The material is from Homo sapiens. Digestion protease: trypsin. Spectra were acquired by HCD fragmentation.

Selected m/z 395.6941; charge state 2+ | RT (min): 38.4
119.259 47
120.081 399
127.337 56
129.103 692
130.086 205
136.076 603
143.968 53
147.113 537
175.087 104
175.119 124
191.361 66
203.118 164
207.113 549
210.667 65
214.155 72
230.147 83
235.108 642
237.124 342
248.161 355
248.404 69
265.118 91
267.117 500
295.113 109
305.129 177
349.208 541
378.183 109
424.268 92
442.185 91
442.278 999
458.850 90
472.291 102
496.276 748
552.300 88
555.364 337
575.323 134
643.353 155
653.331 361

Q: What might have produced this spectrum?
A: M(ox)FFTTK
Reliability: 0.99

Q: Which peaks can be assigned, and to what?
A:
147.113,y1
248.161,y2
349.208,y3
496.276,y4
643.353,y5
295.113,b2
442.185,b3
129.103,y1-18
130.086,y1-17
230.147,y2-18
378.183,b3-64
267.117,a2
120.081,imm(F)

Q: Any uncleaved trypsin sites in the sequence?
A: Missed sites: 0.

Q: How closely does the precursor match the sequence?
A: Computed m/z 395.6938, giving +0.7 ppm error.

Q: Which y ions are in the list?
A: y1, y2, y3, y4 and y5.